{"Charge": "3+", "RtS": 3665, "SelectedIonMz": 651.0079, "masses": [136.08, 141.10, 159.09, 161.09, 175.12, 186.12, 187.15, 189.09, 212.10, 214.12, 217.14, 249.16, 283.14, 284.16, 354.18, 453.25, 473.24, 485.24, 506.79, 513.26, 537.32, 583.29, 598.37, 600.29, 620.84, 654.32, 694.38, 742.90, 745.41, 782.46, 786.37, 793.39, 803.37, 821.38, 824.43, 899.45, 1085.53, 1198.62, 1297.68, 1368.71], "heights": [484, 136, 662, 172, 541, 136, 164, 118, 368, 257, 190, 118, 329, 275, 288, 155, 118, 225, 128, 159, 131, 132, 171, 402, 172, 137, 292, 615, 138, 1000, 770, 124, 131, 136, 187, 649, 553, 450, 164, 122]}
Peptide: [+57.0215]-VGSPNAAVLWLWSSHNR
Probability correct: 0.70
Fragment annotation:
ion	m/z
y1	175.12
y4	513.26
y5	600.29
y6	786.37
y7	899.45
y8	1085.53
y9	1198.62
y10	1297.68
y11	1368.71
b2	214.12
b6	583.29
b7	654.32
b3-H2O	283.14
a2	186.12
internal-PN	212.10
internal-PNAA	354.18
internal-PNAAV	453.25
imm W	159.09

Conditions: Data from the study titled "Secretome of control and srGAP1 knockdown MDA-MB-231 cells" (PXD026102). The sample was taken from Homo sapiens. Enzyme: trypsin. Tandem mass spectra were obtained on Q Exactive HF.